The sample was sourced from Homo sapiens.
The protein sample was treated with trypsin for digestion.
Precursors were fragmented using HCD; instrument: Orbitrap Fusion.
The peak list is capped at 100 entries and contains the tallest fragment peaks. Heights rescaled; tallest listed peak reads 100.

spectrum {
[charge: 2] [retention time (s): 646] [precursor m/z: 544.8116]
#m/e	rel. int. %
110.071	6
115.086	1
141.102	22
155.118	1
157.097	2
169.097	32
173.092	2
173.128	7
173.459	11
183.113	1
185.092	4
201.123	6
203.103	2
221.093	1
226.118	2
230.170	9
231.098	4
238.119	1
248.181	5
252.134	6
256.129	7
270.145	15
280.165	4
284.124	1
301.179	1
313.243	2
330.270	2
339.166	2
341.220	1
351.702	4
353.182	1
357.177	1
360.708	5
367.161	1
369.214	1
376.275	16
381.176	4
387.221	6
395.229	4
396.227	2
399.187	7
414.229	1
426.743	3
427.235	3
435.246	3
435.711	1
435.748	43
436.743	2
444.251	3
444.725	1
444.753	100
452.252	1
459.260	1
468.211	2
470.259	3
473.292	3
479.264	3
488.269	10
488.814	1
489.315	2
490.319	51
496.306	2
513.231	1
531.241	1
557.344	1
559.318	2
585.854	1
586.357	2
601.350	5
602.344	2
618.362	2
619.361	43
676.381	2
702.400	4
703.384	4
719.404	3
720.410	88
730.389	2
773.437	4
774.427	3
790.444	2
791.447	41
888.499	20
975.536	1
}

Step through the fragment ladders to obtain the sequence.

Given a precursor m/z of 544.8116 and a charge of 2+, the neutral mass equals 1087.609 Da.

The y ions, taken from the C-terminus, build up from water plus a proton (19.018):
y1 376.275: +357.257 = K(+229.16)
y2 490.319: +114.044 = N
y3 619.361: +129.042 = E
y4 720.410: +101.049 = T
y5 791.447: +71.037 = A
y6 888.499: +97.052 = P
y7 975.536: +87.037 = S
Beyond the last y ion, up to the whole peptide (MH+): 113.08 = L/I

b fragments, read from the N-terminus, starting with one proton (1.007):
b2 201.123: +200.116 = a gap that may be L/I + S, or T + V (this step gives no order)
b4 369.214: +168.091 = a gap that may be A + P (this step gives no order)
b5 470.259: +101.045 = T
From the final b ion to the full peptide (MH+, water subtracted): 600.35 = an unassigned stretch

LSPATENK[+229.1629] is the matched peptide, and its calculated mass is 1087.608 Da. The ladders do not distinguish L from I.

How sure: 99%
Labelled peaks:
141.102 → PA-CO internal
157.097 → SP-CO internal
169.097 → PA internal
173.092 → AT internal
173.128 → a2
183.113 → b2-H2O
185.092 → SP internal
201.123 → b2
203.103 → TE-CO internal
230.170 → intact tag
231.098 → TE internal
238.119 → SPA-H2O internal
252.134 → PAT-H2O internal
256.129 → SPA internal
270.145 → PAT internal
280.165 → b3-H2O
341.220 → a4
351.702 → y4-H2O^2
357.177 → SPAT internal
360.708 → y4^2
369.214 → b4
376.275 → y1
387.221 → y5-H2O^2
396.227 → y5^2
399.187 → PATE internal
435.748 → y6-H2O^2
444.753 → y6^2
452.252 → b5-H2O
470.259 → b5
473.292 → y2-NH3
479.264 → y7-H2O^2
488.269 → y7^2
490.319 → y2
513.231 → PATEN internal
601.350 → y3-H2O
619.361 → y3
702.400 → y4-H2O
703.384 → y4-NH3
720.410 → y4
773.437 → y5-H2O
791.447 → y5
888.499 → y6
975.536 → y7